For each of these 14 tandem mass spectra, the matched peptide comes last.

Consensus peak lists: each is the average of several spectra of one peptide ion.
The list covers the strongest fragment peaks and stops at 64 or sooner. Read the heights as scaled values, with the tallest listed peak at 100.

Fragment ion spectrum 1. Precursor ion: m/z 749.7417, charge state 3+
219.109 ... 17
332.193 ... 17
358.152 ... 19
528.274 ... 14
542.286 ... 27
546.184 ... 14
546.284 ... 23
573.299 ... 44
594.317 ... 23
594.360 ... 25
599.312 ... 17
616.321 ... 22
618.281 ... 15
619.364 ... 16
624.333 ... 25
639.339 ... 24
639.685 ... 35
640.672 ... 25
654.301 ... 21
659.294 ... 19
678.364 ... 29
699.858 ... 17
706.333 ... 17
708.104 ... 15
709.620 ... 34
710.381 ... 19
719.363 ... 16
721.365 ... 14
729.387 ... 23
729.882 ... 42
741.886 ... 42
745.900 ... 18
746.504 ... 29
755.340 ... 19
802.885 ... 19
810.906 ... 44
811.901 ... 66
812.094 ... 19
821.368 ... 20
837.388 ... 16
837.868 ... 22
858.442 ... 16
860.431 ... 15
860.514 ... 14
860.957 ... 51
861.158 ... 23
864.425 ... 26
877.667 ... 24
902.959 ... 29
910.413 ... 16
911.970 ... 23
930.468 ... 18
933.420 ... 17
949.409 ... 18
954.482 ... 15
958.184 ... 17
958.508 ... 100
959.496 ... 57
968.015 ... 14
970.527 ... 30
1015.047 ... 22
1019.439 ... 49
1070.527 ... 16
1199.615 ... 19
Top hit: AFLPVVYNIFNLHGATLMAR
ID confidence: strong, 90%
Not ruled out: none close
Residues the ladder does not order: A1-F2, P4-V5, N8-F10, N11-H13, G14-R20
Matched peaks: 219.109 -> b2, 332.193 -> b3, 542.286 -> y10(2+), 573.299 -> y5-H2O, 639.339 -> y17(3+), 719.363 -> y7, 729.387 -> y13(2+), 810.906 -> y14(2+), 860.431 -> y15(2+), 958.508 -> y17(2+), 1015.047 -> y18(2+)

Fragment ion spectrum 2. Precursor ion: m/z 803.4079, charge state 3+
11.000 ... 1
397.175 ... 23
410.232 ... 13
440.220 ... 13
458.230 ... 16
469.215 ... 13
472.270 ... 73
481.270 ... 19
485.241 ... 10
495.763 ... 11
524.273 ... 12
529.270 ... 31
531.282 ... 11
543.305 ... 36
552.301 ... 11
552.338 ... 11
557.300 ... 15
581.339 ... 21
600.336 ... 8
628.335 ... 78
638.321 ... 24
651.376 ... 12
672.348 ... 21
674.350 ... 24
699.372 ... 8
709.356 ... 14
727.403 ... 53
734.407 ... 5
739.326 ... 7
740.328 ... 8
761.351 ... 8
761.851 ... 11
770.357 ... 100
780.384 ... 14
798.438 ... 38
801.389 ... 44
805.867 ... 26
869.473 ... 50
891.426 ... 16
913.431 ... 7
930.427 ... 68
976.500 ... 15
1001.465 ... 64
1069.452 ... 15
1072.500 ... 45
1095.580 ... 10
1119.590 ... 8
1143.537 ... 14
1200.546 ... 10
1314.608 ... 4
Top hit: AFAPAAVVAAPGAGGGAAAEEEAPVEK
ID confidence: very strong, 99%
Not ruled out: none close
Residues the ladder does not order: A1-A5, P11-A13, P24-K27
Matched peaks: 397.175 -> internal PGAGGG, 440.220 -> b5-H2O, 458.230 -> b5, 472.270 -> y4, 529.270 -> b6, 543.305 -> y5, 600.336 -> a7, 628.335 -> b7, 672.348 -> y6, 727.403 -> b8, 761.351 -> y17-H2O(2+), 761.851 -> y17-NH3(2+), 770.357 -> y17(2+), 798.438 -> b9, 801.389 -> y7, 805.867 -> y18(2+), 869.473 -> b10, 930.427 -> y8, 1001.465 -> y9, 1072.500 -> y10, 1143.537 -> y11, 1200.546 -> y12, 1314.608 -> y14

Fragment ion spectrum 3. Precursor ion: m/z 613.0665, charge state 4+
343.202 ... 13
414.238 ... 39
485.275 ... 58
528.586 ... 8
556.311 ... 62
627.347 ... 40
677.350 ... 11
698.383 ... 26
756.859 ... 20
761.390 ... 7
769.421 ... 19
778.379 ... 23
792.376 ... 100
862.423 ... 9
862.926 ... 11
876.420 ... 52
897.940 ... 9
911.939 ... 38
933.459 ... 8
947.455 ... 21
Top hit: DDGPRPGQGPPRPGGAAPAAAAAAAPR
ID confidence: strong, 90%
Not ruled out: none close
Residues the ladder does not order: D1-A16, A25-R27
Matched peaks: 343.202 -> y3, 414.238 -> y4, 485.275 -> y5, 528.586 -> b17(3+), 556.311 -> y6, 627.347 -> y7, 698.383 -> y8, 756.859 -> b16(2+), 769.421 -> y9, 792.376 -> b17(2+), 876.420 -> b19(2+), 911.939 -> b20(2+), 947.455 -> b21(2+)

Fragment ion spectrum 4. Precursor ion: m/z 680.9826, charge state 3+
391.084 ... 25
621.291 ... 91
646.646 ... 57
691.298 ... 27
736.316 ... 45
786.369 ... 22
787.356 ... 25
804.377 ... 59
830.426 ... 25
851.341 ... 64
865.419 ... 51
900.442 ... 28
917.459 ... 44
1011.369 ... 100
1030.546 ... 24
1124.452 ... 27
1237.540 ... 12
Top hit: AGSVFDNILIC[+57.0215]DDPDYAR
ID confidence: strong, 90%
Not ruled out: none close
Residues the ladder does not order: A1-N7, P14-R18
Matched peaks: 391.084 -> internal C[+57.0215]DD, 621.291 -> y5, 691.298 -> b7, 736.316 -> y6, 786.369 -> b8-H2O, 787.356 -> b8-NH3, 804.377 -> b8, 851.341 -> y7, 900.442 -> b9-NH3, 917.459 -> b9, 1011.369 -> y8, 1030.546 -> b10, 1124.452 -> y9, 1237.540 -> y10

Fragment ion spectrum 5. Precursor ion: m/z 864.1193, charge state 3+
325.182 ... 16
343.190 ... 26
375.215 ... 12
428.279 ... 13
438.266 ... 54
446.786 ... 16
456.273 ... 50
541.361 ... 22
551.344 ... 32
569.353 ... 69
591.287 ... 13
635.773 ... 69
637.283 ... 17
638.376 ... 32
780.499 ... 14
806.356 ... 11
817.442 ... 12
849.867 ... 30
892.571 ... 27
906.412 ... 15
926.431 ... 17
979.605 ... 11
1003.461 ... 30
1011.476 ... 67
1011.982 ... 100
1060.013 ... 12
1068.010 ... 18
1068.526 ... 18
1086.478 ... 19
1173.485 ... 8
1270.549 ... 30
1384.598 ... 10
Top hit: AGITILPLLSQVNPSC[+57.0215]SFTSEEVK
ID confidence: very strong, 99%
Not ruled out: none close
Residues the ladder does not order: A1-T4, P7-L8, Q11-V12, S15-C16, S17-T19, S20-E21, E22-K24
Matched peaks: 325.182 -> b4-H2O, 343.190 -> b4, 375.215 -> y3, 428.279 -> a5, 438.266 -> b5-H2O, 456.273 -> b5, 541.361 -> a6, 551.344 -> b6-H2O, 569.353 -> b6, 591.287 -> y5, 635.773 -> y11(2+), 638.376 -> internal PLLSQV, 806.356 -> y14(2+), 849.867 -> y15(2+), 892.571 -> b9, 906.412 -> y16(2+), 926.431 -> y8, 979.605 -> b10, 1011.476 -> y18(2+), 1011.982 -> y18(2+) M+1, 1068.010 -> y19(2+), 1068.526 -> y19(2+) M+1, 1173.485 -> y10, 1270.549 -> y11, 1384.598 -> y12

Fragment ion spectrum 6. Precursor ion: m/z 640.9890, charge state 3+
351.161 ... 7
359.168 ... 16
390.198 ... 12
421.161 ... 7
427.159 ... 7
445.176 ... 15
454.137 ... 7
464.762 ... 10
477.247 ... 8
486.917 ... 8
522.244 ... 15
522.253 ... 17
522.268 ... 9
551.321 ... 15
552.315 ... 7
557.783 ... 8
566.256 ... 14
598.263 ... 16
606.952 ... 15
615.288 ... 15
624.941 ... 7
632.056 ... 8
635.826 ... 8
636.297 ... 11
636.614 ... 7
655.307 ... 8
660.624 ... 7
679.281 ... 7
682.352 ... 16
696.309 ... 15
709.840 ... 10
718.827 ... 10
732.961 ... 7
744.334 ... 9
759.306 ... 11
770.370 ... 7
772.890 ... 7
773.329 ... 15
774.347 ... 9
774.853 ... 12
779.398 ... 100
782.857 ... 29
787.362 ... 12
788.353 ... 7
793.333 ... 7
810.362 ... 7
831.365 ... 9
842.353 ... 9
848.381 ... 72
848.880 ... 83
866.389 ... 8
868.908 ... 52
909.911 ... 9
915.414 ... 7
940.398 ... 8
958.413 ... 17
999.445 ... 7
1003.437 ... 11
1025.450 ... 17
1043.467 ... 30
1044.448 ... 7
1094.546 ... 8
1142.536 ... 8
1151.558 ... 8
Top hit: AIYDGHLGDTVPMYLQK
ID confidence: very strong, 99%
Not ruled out: none close
Residues the ladder does not order: A1-I2, D4-L7, D9-T10, Y14-K17
Matched peaks: 390.198 -> y6(2+), 522.244 -> b10(2+), 551.321 -> y4, 552.315 -> y4 M+1, 682.352 -> y5, 770.370 -> b7, 779.398 -> y6, 787.362 -> y14(2+), 868.908 -> y15(2+), 1025.450 -> b10-H2O, 1043.467 -> b10, 1094.546 -> y9, 1142.536 -> b11, 1151.558 -> y10

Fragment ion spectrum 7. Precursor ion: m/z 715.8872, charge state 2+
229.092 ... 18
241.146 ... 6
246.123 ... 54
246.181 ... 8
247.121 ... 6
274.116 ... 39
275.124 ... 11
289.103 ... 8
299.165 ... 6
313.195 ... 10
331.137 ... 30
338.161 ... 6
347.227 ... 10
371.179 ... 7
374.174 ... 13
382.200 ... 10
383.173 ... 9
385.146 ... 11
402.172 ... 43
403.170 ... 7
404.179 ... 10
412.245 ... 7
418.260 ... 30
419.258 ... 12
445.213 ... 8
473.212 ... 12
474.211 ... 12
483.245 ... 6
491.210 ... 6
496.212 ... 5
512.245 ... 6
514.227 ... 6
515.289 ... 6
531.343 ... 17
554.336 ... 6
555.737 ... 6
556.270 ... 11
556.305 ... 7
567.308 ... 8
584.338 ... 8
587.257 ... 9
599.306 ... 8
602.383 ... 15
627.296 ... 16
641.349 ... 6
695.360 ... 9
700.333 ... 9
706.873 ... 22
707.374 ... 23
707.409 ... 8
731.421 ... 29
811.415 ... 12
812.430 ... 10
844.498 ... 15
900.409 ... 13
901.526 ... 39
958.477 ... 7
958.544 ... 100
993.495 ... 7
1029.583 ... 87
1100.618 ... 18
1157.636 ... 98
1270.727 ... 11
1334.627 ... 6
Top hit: C[+57.0215]LGAAGGLEAIATVK
ID confidence: very strong, 99%
Not ruled out: none close
Residues the ladder does not order: V14-K15
Matched peaks: 246.123 -> a2, 246.181 -> y2, 274.116 -> b2, 275.124 -> b2 M+1, 299.165 -> internal AGGL, 331.137 -> b3, 347.227 -> y3, 402.172 -> b4, 403.170 -> b4 M+1, 418.260 -> y4, 419.258 -> y4 M+1, 445.213 -> a5, 473.212 -> b5, 515.289 -> y11(2+), 531.343 -> y5, 587.257 -> b7, 602.383 -> y6, 700.333 -> b8, 706.873 -> prec-H2O(2+), 707.374 -> prec-NH3(2+), 731.421 -> y7, 844.498 -> y8, 900.409 -> b10, 901.526 -> y9, 958.544 -> y10, 1029.583 -> y11, 1100.618 -> y12, 1157.636 -> y13, 1270.727 -> y14

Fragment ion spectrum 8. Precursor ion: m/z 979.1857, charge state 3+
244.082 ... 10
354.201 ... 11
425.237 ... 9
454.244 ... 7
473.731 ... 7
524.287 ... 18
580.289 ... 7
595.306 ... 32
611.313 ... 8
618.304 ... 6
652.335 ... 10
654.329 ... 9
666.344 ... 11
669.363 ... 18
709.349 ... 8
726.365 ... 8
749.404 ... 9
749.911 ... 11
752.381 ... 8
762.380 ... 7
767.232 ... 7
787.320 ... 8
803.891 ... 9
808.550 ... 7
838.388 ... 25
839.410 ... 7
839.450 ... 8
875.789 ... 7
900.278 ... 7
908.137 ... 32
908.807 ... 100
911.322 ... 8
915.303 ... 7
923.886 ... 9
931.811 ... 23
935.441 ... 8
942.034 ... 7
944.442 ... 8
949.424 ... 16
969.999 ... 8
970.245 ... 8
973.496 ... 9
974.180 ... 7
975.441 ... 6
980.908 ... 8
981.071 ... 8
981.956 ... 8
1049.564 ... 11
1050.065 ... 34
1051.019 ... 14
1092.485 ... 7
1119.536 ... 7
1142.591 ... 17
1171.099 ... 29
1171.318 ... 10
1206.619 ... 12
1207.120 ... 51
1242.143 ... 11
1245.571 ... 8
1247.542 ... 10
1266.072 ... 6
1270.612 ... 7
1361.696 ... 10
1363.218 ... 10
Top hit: AAAPAAAAGGEPYNILPIHDLLAEHPSLR
ID confidence: strong, 90%
Not ruled out: none close
Residues the ladder does not order: P4-A6, Y13-L16, P17-R29
Matched peaks: 524.287 -> b7, 595.306 -> b8, 652.335 -> b9, 709.349 -> b10, 749.404 -> y13(2+), 749.911 -> y13(2+) M+1, 838.388 -> b11, 908.137 -> y26(3+), 931.811 -> y27(3+), 935.441 -> b12, 973.496 -> prec-NH3(3+), 1049.564 -> y18(2+), 1142.591 -> y20(2+), 1171.099 -> y21(2+), 1206.619 -> y22(2+), 1242.143 -> y23(2+), 1270.612 -> y11-NH3, 1361.696 -> y26(2+)

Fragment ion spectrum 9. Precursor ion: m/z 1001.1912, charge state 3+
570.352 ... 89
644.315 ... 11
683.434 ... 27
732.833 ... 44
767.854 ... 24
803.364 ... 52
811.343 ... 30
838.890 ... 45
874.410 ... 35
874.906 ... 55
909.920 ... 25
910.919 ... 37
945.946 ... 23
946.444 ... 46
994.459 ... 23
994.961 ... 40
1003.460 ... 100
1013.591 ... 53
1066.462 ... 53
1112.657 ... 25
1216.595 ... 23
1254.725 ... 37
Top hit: AEDHLSSAPSAPSAAAAAAAAAVGSSVIPIVNK
ID confidence: strong, 90%
Not ruled out: none close
Residues the ladder does not order: A1-A8, P9-A11, P12-A17, G24-V27, P29-K33
Matched peaks: 570.352 -> y5, 683.434 -> y6, 767.854 -> b17(2+), 803.364 -> b18(2+), 811.343 -> b8, 838.890 -> b19(2+), 874.410 -> b20(2+), 874.906 -> b20(2+) M+1, 909.920 -> b21(2+), 994.961 -> b23(2+), 1013.591 -> y10, 1066.462 -> b11, 1112.657 -> y11, 1216.595 -> b28(2+), 1254.725 -> y13

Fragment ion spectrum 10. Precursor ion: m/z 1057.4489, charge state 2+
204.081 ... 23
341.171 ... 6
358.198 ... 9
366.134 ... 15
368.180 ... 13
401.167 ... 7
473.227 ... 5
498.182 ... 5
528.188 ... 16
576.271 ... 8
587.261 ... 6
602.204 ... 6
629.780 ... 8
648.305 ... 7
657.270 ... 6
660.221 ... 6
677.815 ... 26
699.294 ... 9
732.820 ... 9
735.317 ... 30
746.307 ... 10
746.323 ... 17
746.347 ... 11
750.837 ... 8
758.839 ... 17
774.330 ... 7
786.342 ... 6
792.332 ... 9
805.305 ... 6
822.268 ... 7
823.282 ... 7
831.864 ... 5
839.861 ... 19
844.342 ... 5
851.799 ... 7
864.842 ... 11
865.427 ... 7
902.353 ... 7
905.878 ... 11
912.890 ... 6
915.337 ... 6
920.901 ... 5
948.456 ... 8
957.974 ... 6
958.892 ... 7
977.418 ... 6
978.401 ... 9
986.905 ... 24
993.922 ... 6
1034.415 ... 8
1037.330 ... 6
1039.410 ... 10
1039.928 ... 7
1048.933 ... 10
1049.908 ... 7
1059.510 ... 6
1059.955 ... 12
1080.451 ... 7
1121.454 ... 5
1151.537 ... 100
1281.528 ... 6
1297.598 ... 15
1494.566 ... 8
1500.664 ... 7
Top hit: AAGVSSFDGGSGSGSGSGADSDGPK
ID confidence: strong, 90%
Not ruled out: none close
Residues the ladder does not order: A1-S5, G10-G12, S15-G16, G18-K25
Matched peaks: 368.180 -> b5-H2O, 473.227 -> b6, 735.317 -> b8, 746.323 -> y8, 774.330 -> b9-H2O, 792.332 -> b9, 864.842 -> y20(2+), 977.418 -> y11, 1034.415 -> y12, 1048.933 -> prec-NH3(2+), 1080.451 -> b13, 1121.454 -> y13, 1281.528 -> b16, 1494.566 -> y18

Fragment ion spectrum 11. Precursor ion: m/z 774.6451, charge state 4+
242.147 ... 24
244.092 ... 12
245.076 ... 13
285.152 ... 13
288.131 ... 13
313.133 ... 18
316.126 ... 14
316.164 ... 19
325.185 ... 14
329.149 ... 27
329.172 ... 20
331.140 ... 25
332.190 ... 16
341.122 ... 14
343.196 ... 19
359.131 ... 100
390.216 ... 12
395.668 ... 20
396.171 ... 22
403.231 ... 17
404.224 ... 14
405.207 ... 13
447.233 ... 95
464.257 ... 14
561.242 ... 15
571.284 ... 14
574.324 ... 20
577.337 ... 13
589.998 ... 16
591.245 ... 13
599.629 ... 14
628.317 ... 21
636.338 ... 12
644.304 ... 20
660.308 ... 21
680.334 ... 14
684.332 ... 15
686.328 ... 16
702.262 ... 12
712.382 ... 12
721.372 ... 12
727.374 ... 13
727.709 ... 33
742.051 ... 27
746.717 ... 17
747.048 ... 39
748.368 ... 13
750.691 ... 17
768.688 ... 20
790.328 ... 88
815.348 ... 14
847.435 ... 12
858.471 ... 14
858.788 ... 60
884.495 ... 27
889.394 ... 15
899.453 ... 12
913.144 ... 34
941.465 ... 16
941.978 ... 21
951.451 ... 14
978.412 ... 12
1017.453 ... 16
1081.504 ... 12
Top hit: DGWYPPGHGDVFPSLNNSGKLDILLAQGK
ID confidence: strong, 90%
Not ruled out: none close
Residues the ladder does not order: D1-W3, P5-V11, P13-L25, Q27-K29
Matched peaks: 316.126 -> internal NNS, 331.140 -> a3, 332.190 -> y3, 341.122 -> b3-H2O, 359.131 -> b3, 403.231 -> y4, 561.242 -> internal PPGHGD, 589.998 -> y17(3+), 591.245 -> b11(2+), 858.788 -> y25(3+), 884.495 -> y17(2+), 913.144 -> y26(3+)

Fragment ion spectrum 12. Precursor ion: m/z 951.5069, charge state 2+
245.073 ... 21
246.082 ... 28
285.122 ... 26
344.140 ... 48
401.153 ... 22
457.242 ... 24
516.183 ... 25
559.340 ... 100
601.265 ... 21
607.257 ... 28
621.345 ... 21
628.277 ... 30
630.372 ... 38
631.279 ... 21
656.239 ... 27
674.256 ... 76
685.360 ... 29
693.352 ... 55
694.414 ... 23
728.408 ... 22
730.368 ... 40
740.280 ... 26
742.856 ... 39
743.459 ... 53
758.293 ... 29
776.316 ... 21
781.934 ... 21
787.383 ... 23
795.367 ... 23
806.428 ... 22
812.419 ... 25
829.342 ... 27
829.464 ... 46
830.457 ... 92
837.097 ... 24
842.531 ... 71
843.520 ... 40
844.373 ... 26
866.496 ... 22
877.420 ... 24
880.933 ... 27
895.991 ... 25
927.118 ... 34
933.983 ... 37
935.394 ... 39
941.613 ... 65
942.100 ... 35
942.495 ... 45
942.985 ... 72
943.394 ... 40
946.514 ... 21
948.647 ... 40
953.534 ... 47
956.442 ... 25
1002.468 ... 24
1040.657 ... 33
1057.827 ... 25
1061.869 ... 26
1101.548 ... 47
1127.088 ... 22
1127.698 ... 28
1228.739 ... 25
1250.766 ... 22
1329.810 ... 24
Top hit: DEVGDGTTSVVVLAGELLK
ID confidence: very strong, 99%
Not ruled out: none close
Residues the ladder does not order: D1-E2, G15-K19
Matched peaks: 245.073 -> b2, 344.140 -> b3, 401.153 -> b4, 516.183 -> b5, 559.340 -> y5, 630.372 -> y6, 656.239 -> b7-H2O, 674.256 -> b7, 743.459 -> y7, 829.464 -> y17(2+), 842.531 -> y8, 843.520 -> y8 M+1, 941.613 -> y9, 942.495 -> prec-H2O(2+), 942.985 -> prec-NH3(2+), 943.394 -> b10-H2O, 1040.657 -> y10, 1127.698 -> y11, 1228.739 -> y12, 1329.810 -> y13

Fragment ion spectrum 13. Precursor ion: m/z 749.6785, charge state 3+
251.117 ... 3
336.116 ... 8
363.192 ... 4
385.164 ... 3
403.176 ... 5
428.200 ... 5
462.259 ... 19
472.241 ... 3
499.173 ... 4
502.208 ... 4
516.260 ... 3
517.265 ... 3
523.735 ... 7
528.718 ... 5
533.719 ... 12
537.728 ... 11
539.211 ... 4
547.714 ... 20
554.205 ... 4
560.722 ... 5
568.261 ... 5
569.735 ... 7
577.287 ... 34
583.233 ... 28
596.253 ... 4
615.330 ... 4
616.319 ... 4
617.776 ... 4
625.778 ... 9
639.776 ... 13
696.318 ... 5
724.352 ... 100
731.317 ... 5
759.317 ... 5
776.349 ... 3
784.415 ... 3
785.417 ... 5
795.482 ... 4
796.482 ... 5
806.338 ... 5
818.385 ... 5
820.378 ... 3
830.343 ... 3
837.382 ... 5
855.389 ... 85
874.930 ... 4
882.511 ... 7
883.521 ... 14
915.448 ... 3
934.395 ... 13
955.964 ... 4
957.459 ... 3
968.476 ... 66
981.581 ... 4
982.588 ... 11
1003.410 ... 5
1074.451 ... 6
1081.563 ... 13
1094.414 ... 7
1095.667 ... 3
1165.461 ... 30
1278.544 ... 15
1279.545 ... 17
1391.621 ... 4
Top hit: DGYYIHGQ[+0.9840]C[+57.0215]AIIMFDVTSR
ID confidence: very strong, 99%
Not ruled out: none close
Residues the ladder does not order: D1-Y3, H6-G7, Q8-A10, T17-R19
Matched peaks: 336.116 -> b3, 363.192 -> y3, 403.176 -> internal DVTS, 428.200 -> y7(2+), 462.259 -> y4, 499.173 -> b4, 539.211 -> b9-H2O(2+), 577.287 -> y5, 724.352 -> y6, 731.317 -> b6-H2O, 806.338 -> b7, 818.385 -> y14(2+), 837.382 -> y7-H2O, 855.389 -> y7, 874.930 -> y15(2+), 934.395 -> b16-NH3(2+), 968.476 -> y8, 1081.563 -> y9, 1279.545 -> b11

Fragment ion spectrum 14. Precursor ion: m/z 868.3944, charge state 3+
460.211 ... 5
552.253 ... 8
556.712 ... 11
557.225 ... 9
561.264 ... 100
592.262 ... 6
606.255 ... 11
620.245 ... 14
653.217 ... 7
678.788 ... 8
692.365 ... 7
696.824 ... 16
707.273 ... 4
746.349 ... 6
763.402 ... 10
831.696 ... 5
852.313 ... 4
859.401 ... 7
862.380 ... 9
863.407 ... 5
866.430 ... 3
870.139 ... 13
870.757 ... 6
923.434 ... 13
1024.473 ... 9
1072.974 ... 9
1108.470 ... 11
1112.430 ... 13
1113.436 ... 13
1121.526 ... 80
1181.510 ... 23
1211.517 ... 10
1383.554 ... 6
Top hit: AASVMC[+57.0215]SYNQVN[+0.9840]GVPTC[+57.0215]ADAAFLR
ID confidence: strong, 90%
Not ruled out: none close
Residues the ladder does not order: A1-M5, Y8-Q10, N12-G13, D19-R24
Matched peaks: 460.211 -> b5, 552.253 -> y10-H2O(2+), 561.264 -> y10(2+), 620.245 -> b6, 692.365 -> y6, 696.824 -> y13(2+), 707.273 -> b7, 746.349 -> y14(2+), 763.402 -> y7, 852.313 -> b8-H2O, 862.380 -> prec-H2O(3+), 923.434 -> y8, 1024.473 -> y9, 1112.430 -> b10, 1113.436 -> b10 M+1, 1121.526 -> y10, 1211.517 -> b11, 1383.554 -> b13

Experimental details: The biological source of the sample is Zea mays. Fragmentation method: CID.